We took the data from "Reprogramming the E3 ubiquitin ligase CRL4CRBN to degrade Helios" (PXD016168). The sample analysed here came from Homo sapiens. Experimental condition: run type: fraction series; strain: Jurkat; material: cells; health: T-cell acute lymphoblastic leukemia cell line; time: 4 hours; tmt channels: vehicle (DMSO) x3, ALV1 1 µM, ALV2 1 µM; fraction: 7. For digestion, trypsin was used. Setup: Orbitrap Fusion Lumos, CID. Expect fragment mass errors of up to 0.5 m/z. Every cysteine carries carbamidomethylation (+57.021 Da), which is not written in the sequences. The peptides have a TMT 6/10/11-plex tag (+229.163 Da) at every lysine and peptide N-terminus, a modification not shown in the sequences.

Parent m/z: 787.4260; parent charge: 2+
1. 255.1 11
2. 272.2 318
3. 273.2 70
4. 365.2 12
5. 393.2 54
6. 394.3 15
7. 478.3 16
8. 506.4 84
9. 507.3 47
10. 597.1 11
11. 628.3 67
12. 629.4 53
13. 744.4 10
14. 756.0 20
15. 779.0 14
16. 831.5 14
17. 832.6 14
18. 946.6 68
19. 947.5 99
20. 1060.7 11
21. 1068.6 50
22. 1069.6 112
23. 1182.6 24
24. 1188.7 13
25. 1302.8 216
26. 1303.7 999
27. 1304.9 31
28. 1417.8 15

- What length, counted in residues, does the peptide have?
  11 residues in total.

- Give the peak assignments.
  272.2 y2; 1302.8 b9; 506.4 b2; 946.6 b6; 628.3 y5; 393.2 b1; 1068.6 y9; 478.3 a2; 394.3 b1 13C; 831.5 b5; 365.2 a1

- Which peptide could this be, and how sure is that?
  YIPVEDLQDPR
Reliability: 0.99
Runners-up: none